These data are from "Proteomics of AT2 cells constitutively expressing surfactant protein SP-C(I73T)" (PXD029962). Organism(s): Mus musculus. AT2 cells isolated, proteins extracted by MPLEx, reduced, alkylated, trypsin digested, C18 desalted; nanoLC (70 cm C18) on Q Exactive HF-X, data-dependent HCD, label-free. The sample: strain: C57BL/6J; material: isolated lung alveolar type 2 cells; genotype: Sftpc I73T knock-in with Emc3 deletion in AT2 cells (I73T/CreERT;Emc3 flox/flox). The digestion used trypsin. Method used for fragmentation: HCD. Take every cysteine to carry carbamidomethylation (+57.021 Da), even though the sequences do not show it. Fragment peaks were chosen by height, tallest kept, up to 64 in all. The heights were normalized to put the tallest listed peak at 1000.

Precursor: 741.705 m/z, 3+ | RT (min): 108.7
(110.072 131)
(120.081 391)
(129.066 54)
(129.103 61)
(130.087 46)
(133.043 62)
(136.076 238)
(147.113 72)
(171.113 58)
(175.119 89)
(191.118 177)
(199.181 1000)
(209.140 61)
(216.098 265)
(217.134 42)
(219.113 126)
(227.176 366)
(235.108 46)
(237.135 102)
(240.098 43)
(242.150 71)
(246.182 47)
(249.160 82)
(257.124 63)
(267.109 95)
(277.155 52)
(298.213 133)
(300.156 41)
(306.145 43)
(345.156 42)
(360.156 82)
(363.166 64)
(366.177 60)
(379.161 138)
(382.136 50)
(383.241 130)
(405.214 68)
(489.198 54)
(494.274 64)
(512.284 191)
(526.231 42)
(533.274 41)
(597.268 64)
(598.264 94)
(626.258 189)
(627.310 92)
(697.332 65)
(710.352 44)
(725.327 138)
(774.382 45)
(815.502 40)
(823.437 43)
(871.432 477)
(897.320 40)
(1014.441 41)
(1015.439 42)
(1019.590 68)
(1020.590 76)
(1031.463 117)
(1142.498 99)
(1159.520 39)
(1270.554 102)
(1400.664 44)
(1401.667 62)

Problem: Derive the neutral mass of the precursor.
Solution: 2222.093 Da; that is (m/z − 1.00728) times 3.

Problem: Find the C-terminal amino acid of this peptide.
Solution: Lysine [K].

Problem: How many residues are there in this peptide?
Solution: It contains 18 residues.

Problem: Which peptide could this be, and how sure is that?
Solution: LIAFSQYLQQCPFDEHVK, probability 99%

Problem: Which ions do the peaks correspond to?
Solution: 110.072 is immonium H, 120.081 is immonium F, 129.103 is y1-H2O, 130.087 is y1-NH3, 133.043 is immonium C(cam), 136.076 is immonium Y, 147.113 is y1, 191.118 is internal AF-CO, 199.181 is a2, 209.140 is internal HV-CO, 216.098 is internal SQ, 219.113 is internal AF, 227.176 is b2, 235.108 is internal FS, 237.135 is internal HV, 242.150 is internal LQ, 246.182 is y2, 249.160 is internal YL-CO, 257.124 is internal QQ, 267.109 is internal EH, 277.155 is internal YL, 298.213 is b3, 306.145 is internal AFS, 345.156 is internal FSQ-H2O, 360.156 is internal PFD, 363.166 is internal FSQ, 366.177 is internal EHV, 379.161 is internal SQY, 382.136 is internal DEH, 383.241 is y3, 405.214 is internal QYL, 489.198 is internal PFDE, 494.274 is y4-H2O, 512.284 is y4, 526.231 is internal FSQY, 533.274 is internal QYLQ, 626.258 is internal PFDEH, 627.310 is y5, 725.327 is internal PFDEHV, 774.382 is y6, 823.437 is b7, 871.432 is y7, 1014.441 is y8-NH3, 1015.439 is y8-NH3 13C, 1031.463 is y8, 1142.498 is y9-NH3, 1159.520 is y9, 1270.554 is y10-NH3, 1400.664 is y11, 1401.667 is y11 13C

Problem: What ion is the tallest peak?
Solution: m/z 199.181 is due to a2, that is, the first 2 residues (LI), charge 1+, minus CO.